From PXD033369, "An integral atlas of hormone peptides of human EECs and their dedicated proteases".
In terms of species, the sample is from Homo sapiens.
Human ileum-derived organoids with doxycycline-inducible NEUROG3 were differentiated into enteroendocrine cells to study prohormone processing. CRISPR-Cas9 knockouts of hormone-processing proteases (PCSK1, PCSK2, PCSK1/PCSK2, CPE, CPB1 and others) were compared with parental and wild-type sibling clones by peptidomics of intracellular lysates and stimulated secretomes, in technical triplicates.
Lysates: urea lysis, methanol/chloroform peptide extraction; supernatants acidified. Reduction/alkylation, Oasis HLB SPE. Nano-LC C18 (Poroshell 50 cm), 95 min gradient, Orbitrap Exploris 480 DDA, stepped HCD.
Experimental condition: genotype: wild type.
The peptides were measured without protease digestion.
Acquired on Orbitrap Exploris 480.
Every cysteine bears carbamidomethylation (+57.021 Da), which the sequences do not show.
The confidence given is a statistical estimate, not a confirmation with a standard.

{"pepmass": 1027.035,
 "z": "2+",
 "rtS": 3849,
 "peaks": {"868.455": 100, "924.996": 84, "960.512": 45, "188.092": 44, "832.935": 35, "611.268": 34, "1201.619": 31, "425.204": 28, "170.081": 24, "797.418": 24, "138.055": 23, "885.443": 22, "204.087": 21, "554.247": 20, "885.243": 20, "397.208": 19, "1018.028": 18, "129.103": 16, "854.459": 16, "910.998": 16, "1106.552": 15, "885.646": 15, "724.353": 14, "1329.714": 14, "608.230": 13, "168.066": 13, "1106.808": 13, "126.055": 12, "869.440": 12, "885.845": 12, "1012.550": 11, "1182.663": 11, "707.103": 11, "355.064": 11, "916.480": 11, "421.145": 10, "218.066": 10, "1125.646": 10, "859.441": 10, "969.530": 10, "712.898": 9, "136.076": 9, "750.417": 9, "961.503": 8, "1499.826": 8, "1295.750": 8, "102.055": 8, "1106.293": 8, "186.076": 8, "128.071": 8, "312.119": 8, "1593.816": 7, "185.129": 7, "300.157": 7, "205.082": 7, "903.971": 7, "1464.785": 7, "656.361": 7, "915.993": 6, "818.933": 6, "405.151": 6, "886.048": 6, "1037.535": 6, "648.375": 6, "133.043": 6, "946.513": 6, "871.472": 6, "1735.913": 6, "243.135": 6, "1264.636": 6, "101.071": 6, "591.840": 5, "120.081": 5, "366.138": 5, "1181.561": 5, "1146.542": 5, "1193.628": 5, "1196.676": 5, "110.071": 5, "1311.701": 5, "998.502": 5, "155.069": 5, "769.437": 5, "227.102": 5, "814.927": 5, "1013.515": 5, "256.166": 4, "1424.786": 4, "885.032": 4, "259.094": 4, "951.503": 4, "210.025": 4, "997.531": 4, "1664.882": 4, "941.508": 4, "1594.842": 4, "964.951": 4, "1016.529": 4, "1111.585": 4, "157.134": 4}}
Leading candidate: [Gln->pyro-Glu]-QAEIEGLKGQRASLEAAIAD (0.99)
Modifications: cyclisation to pyroglutamate on the N-terminus | Molecular formula: C87H145N25O32 | Protein match: Keratin, type II cytoskeletal 8 (KRT8, P05787) | Protein positions: 318-337 | Neutral mass: 2052.055 Da
Fragment ions:
| m/z | ion |
|---|---|
| 868.455 | b17++ |
| 924.996 | b18++ |
| 960.512 | b19++ |
| 832.935 | b16++ |
| 611.268 | b6+ |
| 1201.619 | y12+ |
| 425.204 | b4+ |
| 797.418 | b15++ |
| 554.247 | b5+ |
| 397.208 | a4+ |
| 1018.028 | parent-H2O++ |
| 724.353 | b7+ |
| 1329.714 | y13+ |
| 916.480 | b18-NH3++ |
| 859.441 | b17-H2O++ |
| 712.898 | y14-H2O++ |
| 750.417 | y15++ |
| 1499.826 | y15+ |
| 102.055 | imm. E |
| 312.119 | b3+ |
| 1593.816 | b15+ |
| 185.129 | internal AI |
| 300.157 | y3-H2O+ |
| 205.082 | y2+ |
| 1464.785 | b14+ |
| 656.361 | y13-H2O++ |
| 915.993 | b18-H2O++ |
| 1037.535 | b10+ |
| 871.472 | y17++ |
| 1735.913 | b17+ |
| 243.135 | internal EI |
| 101.071 | imm. Q |
| 1193.628 | b11+ |
| 1311.701 | y13-H2O+ |
| 814.927 | y16++ |
| 256.166 | internal AAI |
| 1424.786 | y14-H2O+ |
| 951.503 | b19-H2O++ |
| 157.134 | internal AI-CO |